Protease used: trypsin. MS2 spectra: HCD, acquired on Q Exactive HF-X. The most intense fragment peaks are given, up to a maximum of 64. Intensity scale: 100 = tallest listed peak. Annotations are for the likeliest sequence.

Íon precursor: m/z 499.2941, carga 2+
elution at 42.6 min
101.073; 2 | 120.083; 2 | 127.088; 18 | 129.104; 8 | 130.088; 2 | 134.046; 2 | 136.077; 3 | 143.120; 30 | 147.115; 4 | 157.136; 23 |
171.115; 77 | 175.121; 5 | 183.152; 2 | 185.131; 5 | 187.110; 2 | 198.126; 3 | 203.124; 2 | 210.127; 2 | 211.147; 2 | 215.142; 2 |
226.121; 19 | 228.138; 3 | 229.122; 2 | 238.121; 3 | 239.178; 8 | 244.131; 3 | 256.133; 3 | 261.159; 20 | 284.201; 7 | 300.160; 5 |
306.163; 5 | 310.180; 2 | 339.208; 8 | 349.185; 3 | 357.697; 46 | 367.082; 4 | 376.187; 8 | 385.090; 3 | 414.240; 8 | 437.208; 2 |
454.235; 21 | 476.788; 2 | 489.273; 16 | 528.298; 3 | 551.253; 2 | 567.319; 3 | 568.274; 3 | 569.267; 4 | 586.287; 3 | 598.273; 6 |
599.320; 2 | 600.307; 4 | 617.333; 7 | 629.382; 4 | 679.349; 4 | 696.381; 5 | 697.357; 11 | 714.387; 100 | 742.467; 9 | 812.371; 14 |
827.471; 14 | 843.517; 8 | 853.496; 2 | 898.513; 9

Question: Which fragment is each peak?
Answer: {"147.115": "y1 +K", "261.159": "y2 +N", "376.187": "y3 +D", "489.273": "y4 +L", "617.333": "y5 +Q", "714.387": "y6 +P", "357.697": "y6++", "827.471": "y7 +L", "414.240": "y7++", "898.513": "y8 +A", "171.115": "b2 +VA", "284.201": "b3 +L", "129.104": "y1-H2O", "130.088": "y1-NH3", "244.131": "y2-NH3", "599.320": "y5-H2O", "600.307": "y5-NH3", "696.381": "y6-H2O", "697.357": "y6-NH3", "349.185": "y6-NH3++", "143.120": "a2", "157.136": "internal-AL-CO", "183.152": "internal-LP-CO", "185.131": "internal-AL", "198.126": "internal-PQ-CO", "211.147": "internal-LP", "226.121": "internal-PQ", "229.122": "internal-LD", "339.208": "internal-LPQ", "454.235": "internal-PQLD", "101.073": "imm(Q)"}

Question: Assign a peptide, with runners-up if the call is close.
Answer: VALPQLDNK (0.99)

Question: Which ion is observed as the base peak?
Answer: m/z 714.387 is y6: the last 6 residues (PQLDNK), charge 1+.

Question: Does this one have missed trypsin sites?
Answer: The peptide contains none.

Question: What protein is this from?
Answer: Peptidyl-prolyl cis-trans isomerase (C122C_1851, A0ABP2AZ21, Leuconostoc gasicomitatum), residues 57 to 65 (shared; other genes: 1).